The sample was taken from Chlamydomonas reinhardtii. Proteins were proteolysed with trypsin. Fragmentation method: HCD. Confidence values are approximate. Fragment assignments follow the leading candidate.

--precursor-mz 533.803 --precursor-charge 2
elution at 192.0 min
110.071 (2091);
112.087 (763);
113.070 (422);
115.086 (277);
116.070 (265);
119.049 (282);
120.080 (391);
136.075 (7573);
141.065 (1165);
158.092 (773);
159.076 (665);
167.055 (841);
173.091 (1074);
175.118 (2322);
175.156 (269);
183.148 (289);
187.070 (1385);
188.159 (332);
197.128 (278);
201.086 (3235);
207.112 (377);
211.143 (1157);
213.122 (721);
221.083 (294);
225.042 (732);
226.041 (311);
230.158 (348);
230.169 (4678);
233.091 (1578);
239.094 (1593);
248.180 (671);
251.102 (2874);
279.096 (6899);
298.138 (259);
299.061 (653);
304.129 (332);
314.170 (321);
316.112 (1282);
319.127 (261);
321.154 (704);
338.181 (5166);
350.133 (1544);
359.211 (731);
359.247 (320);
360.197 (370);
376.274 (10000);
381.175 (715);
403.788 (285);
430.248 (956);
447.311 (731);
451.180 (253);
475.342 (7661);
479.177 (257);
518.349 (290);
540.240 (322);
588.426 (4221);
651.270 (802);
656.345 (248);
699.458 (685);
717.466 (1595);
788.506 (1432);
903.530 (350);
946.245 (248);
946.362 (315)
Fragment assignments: 136.075 imm Y; 159.076 internal-DA-CO; 173.091 internal-AE-CO; 187.070 internal-DA; 201.086 internal-AE; 230.169 whole tag; 251.102 a2+; 279.096 b2+; 314.170 internal-AEL; 316.112 internal-DAE; 350.133 b3+; 359.247 y1-NH3+; 376.274 y1+; 451.180 a4+; 475.342 y2+; 479.177 b4+; 588.426 y3+; 699.458 y4-H2O+; 717.466 y4+; 788.506 y5+; 903.530 y6+
Putative peptide: YDAELVK[TMT6plex], 99%
Calculated mass: 1065.5909 Da
Share of listed intensity explained: 65%
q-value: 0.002
Neutral mass: 1065.591 Da